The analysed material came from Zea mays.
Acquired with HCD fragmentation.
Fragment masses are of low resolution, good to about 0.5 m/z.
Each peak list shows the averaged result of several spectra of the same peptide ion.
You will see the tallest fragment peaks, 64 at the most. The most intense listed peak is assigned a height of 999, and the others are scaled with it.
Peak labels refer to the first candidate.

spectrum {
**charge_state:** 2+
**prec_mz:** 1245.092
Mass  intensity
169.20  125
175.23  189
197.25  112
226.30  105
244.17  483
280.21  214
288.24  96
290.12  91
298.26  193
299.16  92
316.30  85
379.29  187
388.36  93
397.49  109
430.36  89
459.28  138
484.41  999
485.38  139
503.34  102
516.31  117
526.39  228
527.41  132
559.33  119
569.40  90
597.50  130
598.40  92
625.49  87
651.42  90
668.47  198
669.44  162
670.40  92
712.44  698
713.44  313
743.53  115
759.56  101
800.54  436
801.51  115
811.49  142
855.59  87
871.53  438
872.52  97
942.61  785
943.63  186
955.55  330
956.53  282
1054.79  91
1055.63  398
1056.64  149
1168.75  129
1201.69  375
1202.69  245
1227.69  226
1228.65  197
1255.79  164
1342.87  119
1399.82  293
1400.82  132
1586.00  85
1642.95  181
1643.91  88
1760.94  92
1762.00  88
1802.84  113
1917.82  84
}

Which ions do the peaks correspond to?
175.23 y1 | 288.24 y2 | 484.41 y4 | 743.53 y7 | 800.54 y8 | 871.53 y9 | 942.61 y10 | 1055.63 y11 | 1168.75 y12 | 1255.79 y13 | 1342.87 y14 | 1399.82 y15 | 1586.00 y17 | 1642.95 y18 | 1802.84 y19 | 459.28 b4 | 668.47 y6-H2O | 485.38 y4 13C | 801.51 y8 13C | 872.52 y9 13C | 943.63 y10 13C | 1056.64 y11 13C | 1400.82 y15 13C | 1643.91 y18 13C

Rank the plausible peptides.
ALNC(cam)LDC(cam)GGEGSSLIAAGGSDPVLR
Confidence: firm
Competing matches: none in contention

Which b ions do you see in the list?
b4.

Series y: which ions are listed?
y1, y2, y4, y7, y8, y9, y10, y11, y12, y13, y14, y15, y17, y18 and y19.

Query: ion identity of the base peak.
m/z 484.41 is y4: the last 4 residues (PVLR), charge 1+.